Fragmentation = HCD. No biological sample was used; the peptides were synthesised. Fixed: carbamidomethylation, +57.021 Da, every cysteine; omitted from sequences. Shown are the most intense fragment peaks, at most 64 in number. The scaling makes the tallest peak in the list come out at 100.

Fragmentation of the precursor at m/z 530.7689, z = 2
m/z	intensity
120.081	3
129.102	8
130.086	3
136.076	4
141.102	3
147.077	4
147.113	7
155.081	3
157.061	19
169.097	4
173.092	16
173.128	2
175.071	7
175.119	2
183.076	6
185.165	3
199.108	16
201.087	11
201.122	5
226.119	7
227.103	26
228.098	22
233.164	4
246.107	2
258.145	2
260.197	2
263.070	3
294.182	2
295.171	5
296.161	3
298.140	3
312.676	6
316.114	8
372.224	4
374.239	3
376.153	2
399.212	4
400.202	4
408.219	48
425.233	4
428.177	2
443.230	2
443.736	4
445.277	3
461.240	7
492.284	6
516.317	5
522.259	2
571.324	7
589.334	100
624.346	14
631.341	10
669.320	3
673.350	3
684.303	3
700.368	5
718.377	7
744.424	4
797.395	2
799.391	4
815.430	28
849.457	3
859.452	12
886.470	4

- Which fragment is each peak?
  589.334 = y5 | 408.219 = y7^2 | 815.430 = y7 | 227.103 = PE internal | 228.098 = b3-H2O | 157.061 = b2-H2O | 199.108 = PT internal | 129.102 = y1-H2O | 147.113 = y1 | 175.071 = b2 | 571.324 = y5-H2O | 718.377 = y6 | 492.284 = y4 | 700.368 = y6-H2O | 295.171 = y5^2 | 443.736 = y8^2 | 147.077 = a2 | 886.470 = y8 | 399.212 = y7-H2O^2 | 169.097 = AP internal | 120.081 = imm F | 298.140 = APE internal | 669.320 = PEPPTF internal | 296.161 = PPT internal | 130.086 = y1-NH3 | 141.102 = AP-CO internal | 522.259 = prec-NH3^2 | 294.182 = y2 | 443.230 = PPTF internal | 246.107 = b3

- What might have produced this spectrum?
  * SSAPEPPTFK	99%

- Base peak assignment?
  The ion y5 gives the peak at m/z 589.334; it corresponds to the last 5 residues (PPTFK), charge 1+.

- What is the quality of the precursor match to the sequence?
  Against the calculated m/z of 530.7691, the error is -0.4 ppm.

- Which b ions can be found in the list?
  b2 and b3.